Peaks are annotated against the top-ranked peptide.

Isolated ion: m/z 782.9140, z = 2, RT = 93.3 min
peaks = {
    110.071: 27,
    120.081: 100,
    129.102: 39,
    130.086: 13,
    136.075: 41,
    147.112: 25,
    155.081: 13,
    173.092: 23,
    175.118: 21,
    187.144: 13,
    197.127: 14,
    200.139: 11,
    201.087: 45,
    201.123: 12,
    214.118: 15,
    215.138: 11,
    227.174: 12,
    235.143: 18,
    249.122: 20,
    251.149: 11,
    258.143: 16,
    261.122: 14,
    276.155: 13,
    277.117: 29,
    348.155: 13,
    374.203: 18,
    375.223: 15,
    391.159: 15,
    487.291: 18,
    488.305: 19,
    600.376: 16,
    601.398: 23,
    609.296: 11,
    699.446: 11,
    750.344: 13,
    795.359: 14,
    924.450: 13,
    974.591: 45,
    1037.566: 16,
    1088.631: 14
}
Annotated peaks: y1 (147.112) | y2 (276.155) | y8 (924.450) | y9 (1037.566) | y1-H2O (129.102) | y1-NH3 (130.086) | y2-H2O (258.143) | Imm-Y (136.075)
Candidate: EGDLILLSEYVGEK (confidence 60%) / KQGEEVEVTHRPR (confidence 10%)
Precursor neutral mass: 1563.813 Da

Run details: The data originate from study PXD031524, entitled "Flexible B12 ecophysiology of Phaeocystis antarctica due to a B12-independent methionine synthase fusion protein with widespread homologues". Species sampled: Phaeocystis antarctica. The protease here was trypsin. Instrument: Q Exactive.